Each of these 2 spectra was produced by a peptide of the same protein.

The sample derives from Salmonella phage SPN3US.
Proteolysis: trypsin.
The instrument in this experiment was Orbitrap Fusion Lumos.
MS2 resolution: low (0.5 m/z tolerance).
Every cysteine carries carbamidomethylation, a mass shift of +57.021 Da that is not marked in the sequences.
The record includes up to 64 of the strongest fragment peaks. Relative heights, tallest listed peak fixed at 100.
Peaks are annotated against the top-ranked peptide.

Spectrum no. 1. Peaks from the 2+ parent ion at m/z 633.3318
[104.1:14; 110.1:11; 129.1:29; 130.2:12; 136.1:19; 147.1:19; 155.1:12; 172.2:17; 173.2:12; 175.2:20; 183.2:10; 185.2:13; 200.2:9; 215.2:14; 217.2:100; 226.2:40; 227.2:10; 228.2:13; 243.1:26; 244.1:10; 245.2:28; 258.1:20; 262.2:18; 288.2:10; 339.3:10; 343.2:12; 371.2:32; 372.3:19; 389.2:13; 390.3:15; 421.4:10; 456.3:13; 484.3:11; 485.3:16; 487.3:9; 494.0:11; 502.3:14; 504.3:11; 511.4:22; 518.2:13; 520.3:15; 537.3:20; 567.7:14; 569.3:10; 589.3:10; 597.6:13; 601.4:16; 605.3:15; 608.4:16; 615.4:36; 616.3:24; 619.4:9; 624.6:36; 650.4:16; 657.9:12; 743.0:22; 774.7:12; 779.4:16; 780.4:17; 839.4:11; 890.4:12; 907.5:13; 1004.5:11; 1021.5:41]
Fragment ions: y1 +K = 147.1, y2 +D = 262.2, y4 +FK = 537.3, y5 +I = 650.4, y6 +E = 779.4, y7 +Q = 907.5, y8 +N = 1021.5, y8^2 = 511.4, b2 +MI = 245.2, b4 +NQ = 487.3, b8 = 1004.5, y1-H2O = 129.1, y4-NH3 = 520.3, a2 = 217.2, y3 or y6^2 = 390.3, parent-H2O^2 = 624.6
Candidates, best first: {"MINQEIFKDK": 0.99}

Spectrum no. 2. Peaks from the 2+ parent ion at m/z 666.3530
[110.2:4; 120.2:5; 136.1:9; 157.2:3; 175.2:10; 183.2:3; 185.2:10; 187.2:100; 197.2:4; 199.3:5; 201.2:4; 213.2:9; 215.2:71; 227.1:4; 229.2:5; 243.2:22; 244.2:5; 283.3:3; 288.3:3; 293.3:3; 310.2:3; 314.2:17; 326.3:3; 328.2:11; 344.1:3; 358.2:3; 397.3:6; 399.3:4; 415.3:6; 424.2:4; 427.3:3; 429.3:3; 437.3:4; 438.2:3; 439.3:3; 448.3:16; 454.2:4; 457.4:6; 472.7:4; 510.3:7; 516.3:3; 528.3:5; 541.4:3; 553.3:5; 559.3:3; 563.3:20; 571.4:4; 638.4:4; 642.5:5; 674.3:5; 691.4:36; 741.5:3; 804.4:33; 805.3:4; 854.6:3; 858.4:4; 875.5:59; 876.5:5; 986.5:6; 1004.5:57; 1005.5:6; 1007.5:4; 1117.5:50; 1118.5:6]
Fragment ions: y1 +R = 175.2, y2 +L = 288.3, y3 +C = 448.3, y4 +D = 563.3, y5 +Q = 691.4, y6 +L = 804.4, y7 +A = 875.5, y8 +E = 1004.5, y9 +I = 1117.5, y9^2 = 559.3, b2 +TI = 215.2, b3 +I = 328.2, b4 +E = 457.4, b5 +A = 528.3, y1-H2O = 157.2, y5-NH3 = 674.3, y7-NH3 = 858.4, y8-H2O = 986.5, b2-H2O = 197.2, b3-H2O = 310.2, b4-H2O = 439.3, b5-H2O = 510.3, a2 = 187.2, a4 = 429.3, a7 = 741.5, y6 isotope = 805.3, y7 isotope = 876.5, y8 isotope = 1005.5, y9 isotope = 1118.5
Candidates, best first: {"TIIEALQDCLR": 0.99}

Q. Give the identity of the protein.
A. Uncharacterized protein (SPN3US_0029, G5DEC2).

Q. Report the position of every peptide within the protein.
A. MINQEIFKDK (1-10), TIIEALQDCLR (64-74).

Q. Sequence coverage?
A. Sequence coverage is 10% (21 of 217 residues).